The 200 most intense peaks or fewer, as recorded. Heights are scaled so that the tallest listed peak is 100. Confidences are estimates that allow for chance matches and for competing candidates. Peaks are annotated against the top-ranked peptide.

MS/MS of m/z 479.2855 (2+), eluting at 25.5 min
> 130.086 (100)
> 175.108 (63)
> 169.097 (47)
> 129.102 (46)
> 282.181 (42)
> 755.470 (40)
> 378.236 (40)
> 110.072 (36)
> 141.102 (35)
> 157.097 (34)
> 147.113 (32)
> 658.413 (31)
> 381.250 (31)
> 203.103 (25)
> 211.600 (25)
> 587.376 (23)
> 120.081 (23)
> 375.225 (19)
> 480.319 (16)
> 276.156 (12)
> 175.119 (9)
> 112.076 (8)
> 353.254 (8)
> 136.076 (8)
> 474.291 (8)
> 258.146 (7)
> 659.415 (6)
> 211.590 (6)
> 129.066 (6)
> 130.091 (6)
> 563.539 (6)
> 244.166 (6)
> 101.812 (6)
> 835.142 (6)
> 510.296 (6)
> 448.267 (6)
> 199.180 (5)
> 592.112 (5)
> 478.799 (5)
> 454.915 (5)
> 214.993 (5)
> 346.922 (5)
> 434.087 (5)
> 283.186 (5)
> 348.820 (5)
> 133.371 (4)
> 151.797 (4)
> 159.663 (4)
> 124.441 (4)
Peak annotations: 147.11 (y(1)), 276.16 (y(2)), 375.23 (y(3)), 474.29 (y(4)), 587.38 (y(5)), 658.41 (y(6)), 755.47 (y(7)), 378.24 (y(7)(2+)), 203.10 (b(2)), 129.10 (y(1)-H2O), 130.09 (y(1)-NH3), 258.15 (y(2)-H2O), 175.11 (a(2)), 141.10 (internal-PA-CO), 169.10 (internal-PA), 282.18 (internal-PAL), 381.25 (internal-PALV), 480.32 (internal-PALVV), 283.19 (internal-PAL isotope), 659.42 (y(6) isotope)
Match: TTPALVVEK (0.99)
Monoisotopic mass: 956.5542 Da
Precursor error: +2.3 ppm
Measured neutral mass: 956.556 Da
Cleavage: one end was not made by the enzyme

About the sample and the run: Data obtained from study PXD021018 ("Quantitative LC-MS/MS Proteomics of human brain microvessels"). Taxon: Homo sapiens. Conditions of this sample: material: brain microvessels; extract: tryptic peptides (FASP). The sample was digested using trypsin. Which instrument and fragmentation? Q Exactive HF and HCD.